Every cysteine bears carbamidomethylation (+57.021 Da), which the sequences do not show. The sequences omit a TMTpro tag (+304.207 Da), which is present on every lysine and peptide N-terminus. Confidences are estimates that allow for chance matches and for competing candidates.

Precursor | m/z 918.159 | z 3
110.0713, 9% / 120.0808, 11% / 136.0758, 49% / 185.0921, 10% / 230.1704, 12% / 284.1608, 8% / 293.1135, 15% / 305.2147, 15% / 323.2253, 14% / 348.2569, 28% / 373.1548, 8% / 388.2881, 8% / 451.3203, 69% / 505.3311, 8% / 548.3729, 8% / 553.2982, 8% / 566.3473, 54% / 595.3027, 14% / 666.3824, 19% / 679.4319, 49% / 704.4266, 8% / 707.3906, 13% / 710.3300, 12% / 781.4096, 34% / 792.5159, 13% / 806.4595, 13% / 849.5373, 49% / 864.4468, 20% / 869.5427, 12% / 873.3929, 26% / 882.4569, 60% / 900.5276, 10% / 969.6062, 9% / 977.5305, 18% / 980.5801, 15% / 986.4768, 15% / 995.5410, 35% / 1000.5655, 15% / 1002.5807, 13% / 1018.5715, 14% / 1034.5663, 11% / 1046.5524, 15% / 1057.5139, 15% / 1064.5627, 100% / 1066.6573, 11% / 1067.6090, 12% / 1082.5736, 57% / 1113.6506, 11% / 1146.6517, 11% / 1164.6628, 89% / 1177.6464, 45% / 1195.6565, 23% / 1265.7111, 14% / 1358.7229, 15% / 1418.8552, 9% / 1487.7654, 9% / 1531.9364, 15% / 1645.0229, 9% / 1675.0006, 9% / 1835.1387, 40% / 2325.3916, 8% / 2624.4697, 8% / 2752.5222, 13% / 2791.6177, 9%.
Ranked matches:
* M[Oxidation]TLDTLSIYETPSMGLLDK	0.99
Modified residues: oxidation on M1; Elemental formula: C109[13C]14H204N22[15N]4O39S2; Theoretical neutral mass: 2751.4572 Da; Explained intensity: 67%; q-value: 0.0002; Protein: Eukaryotic translation initiation factor 3 subunit B (Eif3b, Q4G061); Location: 424-442; Taxon: Rattus norvegicus; Residues the ladder does not order: M1-T2
Assigned peaks:
110.0713, 9% <?> / 120.0808, 11% <?> / 136.0758, 49% <immonium Y> / 185.0921, 10% <int(PS)> / 230.1704, 12% <?> / 284.1608, 8% <?> / 293.1135, 15% <int(YE)> / 305.2147, 15% <cleaved tag> / 323.2253, 14% <?> / 348.2569, 28% <?> / 373.1548, 8% <int(PSMG)> / 388.2881, 8% <?> / 451.3203, 69% <y1> / 505.3311, 8% <?> / 548.3729, 8% <?> / 553.2982, 8% <b2> / 566.3473, 54% <y2> / 595.3027, 14% <?> / 666.3824, 19% <b3> / 679.4319, 49% <y3> / 704.4266, 8% <?> / 707.3906, 13% <?> / 710.3300, 12% <?> / 781.4096, 34% <b4> / 792.5159, 13% <y4> / 806.4595, 13% <?> / 849.5373, 49% <y5> / 864.4468, 20% <b5-H2O> / 869.5427, 12% <?> / 873.3929, 26% <?> / 882.4569, 60% <b5> / 900.5276, 10% <?> / 969.6062, 9% <?> / 977.5305, 18% <b6-H2O> / 980.5801, 15% <y6> / 986.4768, 15% <?> / 995.5410, 35% <b6> / 1000.5655, 15% <?> / 1002.5807, 13% <?> / 1018.5715, 14% <b7-CH4SO> / 1034.5663, 11% <?> / 1046.5524, 15% <?> / 1057.5139, 15% <?> / 1064.5627, 100% <b7-H2O> / 1066.6573, 11% <?> / 1067.6090, 12% <y7> / 1082.5736, 57% <b7> / 1113.6506, 11% <?> / 1146.6517, 11% <y8-H2O> / 1164.6628, 89% <y8> / 1177.6464, 45% <b8-H2O> / 1195.6565, 23% <b8> / 1265.7111, 14% <y9> / 1358.7229, 15% <b9> / 1418.8552, 9% <?> / 1487.7654, 9% <b10> / 1531.9364, 15% <?> / 1645.0229, 9% <?> / 1675.0006, 9% <?> / 1835.1387, 40% <?> / 2325.3916, 8% <?> / 2624.4697, 8% <?> / 2752.5222, 13% <?> / 2791.6177, 9% <?>.

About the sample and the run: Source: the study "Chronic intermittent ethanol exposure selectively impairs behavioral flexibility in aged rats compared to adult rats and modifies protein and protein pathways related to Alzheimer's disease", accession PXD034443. The sample originates from Rattus norvegicus. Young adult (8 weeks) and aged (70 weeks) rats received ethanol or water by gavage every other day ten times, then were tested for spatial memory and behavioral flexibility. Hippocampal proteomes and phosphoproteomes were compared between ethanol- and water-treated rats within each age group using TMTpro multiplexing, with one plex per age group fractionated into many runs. Conditions of this sample: material: hippocampus; time: aged (70 weeks old at start); tmt mix: ethanol gavage and water gavage rats; fraction: 4. Digestion: trypsin. Mass spectrometer: Q Exactive HF.